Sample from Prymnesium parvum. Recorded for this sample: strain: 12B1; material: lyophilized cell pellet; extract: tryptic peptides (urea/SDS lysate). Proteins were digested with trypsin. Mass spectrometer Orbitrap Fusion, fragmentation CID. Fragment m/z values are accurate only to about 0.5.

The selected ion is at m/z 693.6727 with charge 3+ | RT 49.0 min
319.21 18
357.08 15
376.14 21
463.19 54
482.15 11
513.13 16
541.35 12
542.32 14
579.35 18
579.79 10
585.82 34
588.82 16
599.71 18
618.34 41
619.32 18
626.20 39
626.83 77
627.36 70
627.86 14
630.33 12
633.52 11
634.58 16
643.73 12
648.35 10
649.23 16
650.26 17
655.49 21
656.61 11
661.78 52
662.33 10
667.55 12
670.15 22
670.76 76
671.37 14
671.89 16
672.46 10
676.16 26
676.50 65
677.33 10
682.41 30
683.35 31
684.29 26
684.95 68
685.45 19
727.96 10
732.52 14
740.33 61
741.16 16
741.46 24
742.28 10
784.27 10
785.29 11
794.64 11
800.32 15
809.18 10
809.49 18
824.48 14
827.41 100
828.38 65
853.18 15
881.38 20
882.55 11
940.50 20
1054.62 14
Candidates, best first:
  SIRPSPGVSGSNLSGGYSGSGR (0.99)
Calculated monoisotopic mass: 2078.0141 Da
Precursor mass error: -8.6 ppm
Intensity explained: 42%
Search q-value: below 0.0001
Organism: Prymnesium parvum
Observed mass: 2077.996 Da
Order taken from the database: S1-R3, P4-S5, P6-S9, G10-S11, S20-R22
Peak assignments: {"319.21": "y3+", "357.08": "b3+", "376.14": "y4+", "463.19": "y5+", "541.35": "b5+", "599.71": "y13++", "626.20": "y6+", "626.83": "b13++", "670.76": "b14++", "683.35": "y7+", "740.33": "y8+", "741.16": "y8+ isotope", "809.18": "b17++", "827.41": "y9+", "828.38": "y9+ isotope", "881.38": "b9+ or b19++", "940.50": "y10+", "1054.62": "y11+"}